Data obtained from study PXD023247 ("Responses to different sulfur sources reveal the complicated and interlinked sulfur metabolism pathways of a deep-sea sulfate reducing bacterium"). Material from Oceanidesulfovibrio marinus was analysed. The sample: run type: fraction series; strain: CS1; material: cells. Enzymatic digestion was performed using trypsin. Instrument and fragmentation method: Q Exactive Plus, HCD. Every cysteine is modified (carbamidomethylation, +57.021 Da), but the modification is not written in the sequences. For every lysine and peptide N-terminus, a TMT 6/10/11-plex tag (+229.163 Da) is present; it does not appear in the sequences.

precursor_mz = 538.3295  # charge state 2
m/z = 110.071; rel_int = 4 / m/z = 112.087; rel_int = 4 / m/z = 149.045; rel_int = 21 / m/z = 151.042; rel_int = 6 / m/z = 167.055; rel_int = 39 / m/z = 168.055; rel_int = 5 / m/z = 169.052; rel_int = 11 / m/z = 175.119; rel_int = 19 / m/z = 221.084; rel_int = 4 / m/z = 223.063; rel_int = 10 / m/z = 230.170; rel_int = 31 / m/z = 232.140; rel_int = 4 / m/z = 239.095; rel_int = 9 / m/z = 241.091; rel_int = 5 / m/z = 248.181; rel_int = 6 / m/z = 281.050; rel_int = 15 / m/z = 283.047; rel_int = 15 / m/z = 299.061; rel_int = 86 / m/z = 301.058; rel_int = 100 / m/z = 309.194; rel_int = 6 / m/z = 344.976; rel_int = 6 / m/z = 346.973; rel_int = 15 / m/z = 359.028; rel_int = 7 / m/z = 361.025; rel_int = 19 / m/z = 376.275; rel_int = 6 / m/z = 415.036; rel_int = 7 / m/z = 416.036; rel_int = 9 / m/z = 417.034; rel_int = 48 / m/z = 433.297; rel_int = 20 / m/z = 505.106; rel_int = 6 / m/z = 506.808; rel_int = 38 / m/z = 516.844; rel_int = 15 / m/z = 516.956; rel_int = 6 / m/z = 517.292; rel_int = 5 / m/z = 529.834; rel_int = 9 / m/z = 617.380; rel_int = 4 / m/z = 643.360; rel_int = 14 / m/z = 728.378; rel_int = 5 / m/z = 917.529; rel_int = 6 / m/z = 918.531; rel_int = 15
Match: GGALDGK 0.90
Modified residues: only the fixed ones | Chemical formula: C41[13C]8H84N10[15N]2O14 | Bond coverage: 2 of 6 | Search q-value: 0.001 | Observed mass: 1074.644 Da | Order not shown by the fragments: G1-D5
Fragment assignments:
| m/z | ion |
|---|---|
| 230.17 | whole tag |
| 433.30 | y2 |
| 643.36 | b5 |
| 376.28 | y1 |